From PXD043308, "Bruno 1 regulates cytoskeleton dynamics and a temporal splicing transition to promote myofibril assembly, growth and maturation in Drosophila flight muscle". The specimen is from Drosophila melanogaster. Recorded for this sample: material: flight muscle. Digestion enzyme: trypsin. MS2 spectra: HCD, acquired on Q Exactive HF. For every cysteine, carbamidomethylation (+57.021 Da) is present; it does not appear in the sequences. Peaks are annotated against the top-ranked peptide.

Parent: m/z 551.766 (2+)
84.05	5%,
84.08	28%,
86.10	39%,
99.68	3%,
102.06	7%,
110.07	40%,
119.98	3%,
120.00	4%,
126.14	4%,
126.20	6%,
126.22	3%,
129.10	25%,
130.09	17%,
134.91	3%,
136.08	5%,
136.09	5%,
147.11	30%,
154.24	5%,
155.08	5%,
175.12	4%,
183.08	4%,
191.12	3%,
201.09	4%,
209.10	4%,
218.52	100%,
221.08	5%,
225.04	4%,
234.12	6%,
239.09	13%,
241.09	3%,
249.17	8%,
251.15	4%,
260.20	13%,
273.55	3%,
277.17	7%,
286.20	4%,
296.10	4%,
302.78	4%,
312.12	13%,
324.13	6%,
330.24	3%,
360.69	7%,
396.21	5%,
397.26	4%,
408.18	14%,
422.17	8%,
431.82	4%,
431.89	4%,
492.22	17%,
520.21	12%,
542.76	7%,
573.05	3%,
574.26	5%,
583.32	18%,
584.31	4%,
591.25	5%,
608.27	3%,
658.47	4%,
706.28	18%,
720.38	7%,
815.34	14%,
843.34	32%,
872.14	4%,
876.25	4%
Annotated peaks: 147.11 (y1 +K), 260.20 (y2 +I), 397.26 (y3 +H), 583.32 (y5 +AD), 720.38 (y6 +H), 360.69 (y6(2+)), 396.21 (y7(2+) +A), 183.08 (b2 +[-17.0265]-QA), 312.12 (b3 +E), 520.21 (b5 +AH), 591.25 (b6 +A), 706.28 (b7 +D), 843.34 (b8 +H), 422.17 (b8(2+)), 129.10 (y1-18), 130.09 (y1-17), 84.05 (a1), 155.08 (a2), 492.22 (a5), 815.34 (a8), 542.76 (parent-18(2+)), 201.09 (int AE), 209.10 (int AH), 251.15 (int HI), 324.13 (int HAD), 84.08 (Imm-K-17), 86.10 (Imm-L/I), 102.06 (Imm-E), 110.07 (Imm-H)
Call: [-17.0265]-QAEAHADHIK
Est. probability: 0.99
Explained intensity: 60%; Backbone bonds with an ion: 8 of 9; Protein match: MICOS complex subunit Mic60 (Mitofilin, P91928); Residues: 474-483; Species: Drosophila melanogaster; Neutral mass: 1101.517 Da; Order not fixed by the main ion series: Q1-A2